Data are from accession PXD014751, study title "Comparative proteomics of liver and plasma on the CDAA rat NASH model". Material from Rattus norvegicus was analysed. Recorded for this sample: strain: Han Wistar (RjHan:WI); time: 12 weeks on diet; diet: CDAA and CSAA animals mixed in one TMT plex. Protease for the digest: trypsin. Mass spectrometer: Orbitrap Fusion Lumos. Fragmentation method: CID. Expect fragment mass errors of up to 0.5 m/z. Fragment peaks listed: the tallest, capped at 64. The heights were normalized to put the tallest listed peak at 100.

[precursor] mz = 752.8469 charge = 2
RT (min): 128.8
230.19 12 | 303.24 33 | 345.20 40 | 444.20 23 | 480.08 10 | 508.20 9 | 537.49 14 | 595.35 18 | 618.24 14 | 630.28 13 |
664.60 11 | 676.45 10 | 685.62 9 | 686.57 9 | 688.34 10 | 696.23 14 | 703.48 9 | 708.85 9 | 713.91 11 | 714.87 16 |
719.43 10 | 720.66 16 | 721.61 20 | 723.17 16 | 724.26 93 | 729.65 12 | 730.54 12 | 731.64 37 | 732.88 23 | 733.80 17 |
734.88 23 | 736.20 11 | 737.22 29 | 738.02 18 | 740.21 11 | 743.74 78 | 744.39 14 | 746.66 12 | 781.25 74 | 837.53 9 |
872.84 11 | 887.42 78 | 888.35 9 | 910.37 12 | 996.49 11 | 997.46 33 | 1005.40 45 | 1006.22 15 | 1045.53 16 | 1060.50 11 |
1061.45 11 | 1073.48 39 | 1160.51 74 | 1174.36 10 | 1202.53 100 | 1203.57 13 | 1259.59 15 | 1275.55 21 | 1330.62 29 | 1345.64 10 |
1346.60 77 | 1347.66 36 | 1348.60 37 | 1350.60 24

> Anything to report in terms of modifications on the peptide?
Yes, this peptide carries a TMT 6/10/11-plex tag on the N-terminus.

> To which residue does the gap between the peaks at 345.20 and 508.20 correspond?
The gap is 163.00, which matches tyrosine (Y), residue mass 163.06.

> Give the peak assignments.
y3 +GAR 303.24, y5 +WE 618.24, y6 +Y 781.25, y7 +E 910.37, y8 +S 997.46, y9 +Y 1160.51, b1 +(tmt)-D 345.20, b2 +Y 508.20, b3 +S 595.35, b4 +E 724.26, b5 +Y 887.42, b6 +W 1073.48, b7 +E 1202.53, b8 +G 1259.59, b9 +A 1330.62, a6 1045.53, parent-H2O²⁺ 743.74, b5 isotope 888.35, b7 isotope 1203.57

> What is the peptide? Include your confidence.
1. (tmt)-DYSEYWEGAR - 99%